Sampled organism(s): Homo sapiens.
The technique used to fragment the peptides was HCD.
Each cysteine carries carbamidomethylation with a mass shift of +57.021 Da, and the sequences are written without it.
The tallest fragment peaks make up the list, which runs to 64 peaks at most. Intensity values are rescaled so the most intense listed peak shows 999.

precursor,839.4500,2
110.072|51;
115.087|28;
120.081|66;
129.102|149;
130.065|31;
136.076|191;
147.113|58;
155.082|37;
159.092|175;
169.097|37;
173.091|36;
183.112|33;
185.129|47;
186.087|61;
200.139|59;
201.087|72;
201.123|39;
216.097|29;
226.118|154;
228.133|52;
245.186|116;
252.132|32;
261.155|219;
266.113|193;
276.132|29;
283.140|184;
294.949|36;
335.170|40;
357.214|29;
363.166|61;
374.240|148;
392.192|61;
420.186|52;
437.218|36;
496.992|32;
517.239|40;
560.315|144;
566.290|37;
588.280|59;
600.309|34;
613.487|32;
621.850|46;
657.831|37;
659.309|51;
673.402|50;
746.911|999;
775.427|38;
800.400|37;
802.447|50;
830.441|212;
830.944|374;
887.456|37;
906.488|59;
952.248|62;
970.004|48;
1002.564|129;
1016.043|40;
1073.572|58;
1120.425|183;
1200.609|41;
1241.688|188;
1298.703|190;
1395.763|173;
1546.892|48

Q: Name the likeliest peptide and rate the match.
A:
* QGPPGPAASLELWLNK (prob. 99%)

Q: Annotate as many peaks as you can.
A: y14²⁺ (746.91); precursor-NH3²⁺ (830.94); y2 (261.16); precursor-H2O²⁺ (830.44); b3-NH3 (266.11); y12 (1298.70); y11 (1241.69); b3 (283.14); imm W (159.09); y13 (1395.76); internal GPA (226.12); y1-H2O (129.10); y3 (374.24); y4 (560.32); y8 (1002.56); b2 (186.09); b4-NH3 (363.17); b7-NH3 (588.28); internal LN-CO (200.14); y1 (147.11); internal LN (228.13); b5-NH3 (420.19); b8-NH3 (659.31); y6 (802.45); y5 (673.40); b6-NH3 (517.24); internal SL (201.12); y15²⁺ (775.43); internal GP (155.08); internal PA (169.10); b5 (437.22); internal SL-H2O (183.11); internal GPP (252.13); y3-NH3 (357.21)

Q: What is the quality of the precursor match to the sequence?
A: Calculation gives m/z 839.4516, hence an error of -1.9 ppm.

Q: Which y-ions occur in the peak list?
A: y1, y2, y3, y4, y5, y6, y8, y11, y12, y13, y14 and y15.

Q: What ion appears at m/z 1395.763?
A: It is y13 at m/z 1395.763: the last 13 residues (PGPAASLELWLNK), charge 1+.

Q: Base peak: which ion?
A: The peak at m/z 746.911 belongs to y14²⁺, i.e. the last 14 residues (PPGPAASLELWLNK), charge 2+.